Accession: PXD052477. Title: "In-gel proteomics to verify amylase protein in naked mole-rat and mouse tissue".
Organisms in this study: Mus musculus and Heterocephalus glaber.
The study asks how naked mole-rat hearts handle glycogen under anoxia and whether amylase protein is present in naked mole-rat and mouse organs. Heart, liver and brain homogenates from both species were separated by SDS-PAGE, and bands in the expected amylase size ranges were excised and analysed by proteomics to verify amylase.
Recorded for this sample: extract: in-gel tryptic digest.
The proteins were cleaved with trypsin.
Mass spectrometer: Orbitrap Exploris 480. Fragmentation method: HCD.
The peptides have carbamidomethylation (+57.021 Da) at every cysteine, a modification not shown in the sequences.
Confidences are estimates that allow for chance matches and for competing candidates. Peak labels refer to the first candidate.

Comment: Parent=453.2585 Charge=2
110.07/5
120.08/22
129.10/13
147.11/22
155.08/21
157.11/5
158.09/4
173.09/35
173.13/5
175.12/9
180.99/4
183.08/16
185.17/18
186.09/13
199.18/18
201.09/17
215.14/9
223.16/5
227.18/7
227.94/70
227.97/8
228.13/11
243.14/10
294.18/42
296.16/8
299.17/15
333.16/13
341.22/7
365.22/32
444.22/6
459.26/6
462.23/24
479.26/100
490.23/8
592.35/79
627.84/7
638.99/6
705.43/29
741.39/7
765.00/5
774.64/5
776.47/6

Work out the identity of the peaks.
y1 +K 147.11
y2 +F 294.18
y3 +A 365.22
y4 +N 479.26
y5 +I 592.35
y6 +L 705.43
y7 +A 776.47
b2 +EA 201.09
y1-H2O 129.10
y4-NH3 462.23
b2-H2O 183.08
b3-H2O 296.16
b7-H2O 741.39
a2 173.09
internal-NA-CO 158.09
internal-NA 186.09
internal-LI-CO 199.18
internal-LI 227.18
internal-IN 228.13
internal-INA 299.17
internal-NAF 333.16
internal-LIN 341.22
imm F 120.08

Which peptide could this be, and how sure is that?
EALINAFK
Certainty: 0.99

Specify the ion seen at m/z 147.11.
The peak at m/z 147.11 is assigned to y1, which represents the last residue (K), charge 1+.

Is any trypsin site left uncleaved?
There are none.